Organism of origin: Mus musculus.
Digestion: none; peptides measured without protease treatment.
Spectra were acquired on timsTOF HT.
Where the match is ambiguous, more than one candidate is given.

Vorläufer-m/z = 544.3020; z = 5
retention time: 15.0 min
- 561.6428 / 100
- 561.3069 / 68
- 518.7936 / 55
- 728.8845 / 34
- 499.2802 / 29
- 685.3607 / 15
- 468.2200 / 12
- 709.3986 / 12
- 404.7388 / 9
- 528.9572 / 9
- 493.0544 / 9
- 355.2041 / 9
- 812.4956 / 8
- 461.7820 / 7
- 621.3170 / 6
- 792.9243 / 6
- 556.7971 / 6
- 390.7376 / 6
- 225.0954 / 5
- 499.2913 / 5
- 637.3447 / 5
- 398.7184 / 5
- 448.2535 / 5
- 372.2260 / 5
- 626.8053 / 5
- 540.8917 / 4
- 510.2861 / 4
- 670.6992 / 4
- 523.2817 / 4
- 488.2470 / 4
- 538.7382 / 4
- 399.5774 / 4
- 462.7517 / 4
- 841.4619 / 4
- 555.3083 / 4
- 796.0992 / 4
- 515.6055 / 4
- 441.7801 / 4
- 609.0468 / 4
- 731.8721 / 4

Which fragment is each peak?
499.28,y7(2+)
556.80,y8(2+)
621.32,y9(2+)
685.36,y10(2+)
728.88,y11(2+)
792.92,y12(2+)
528.96,y12(3+)
841.46,y13(2+)
561.31,y13(3+)
637.34,y15(3+)
225.10,b2
468.22,b4
709.40,b6
355.20,b6(2+)
404.74,b7(2+)
518.79,b9(2+)
510.29,b9-17(2+)
540.89,precursor-17(5+)
372.23,internal-KDK
561.64,y13(3+) iso1

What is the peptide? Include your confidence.
SHKDKLVLDPKSKEDDRYLKFR, probability 0.99

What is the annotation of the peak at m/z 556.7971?
m/z 556.7971 represents y8(2+), namely the last 8 residues (DDRYLKFR), charge 2+.

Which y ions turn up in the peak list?
y7, y8, y9, y10, y11, y12, y13 and y15.

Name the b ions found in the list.
b2, b4, b6, b7 and b9.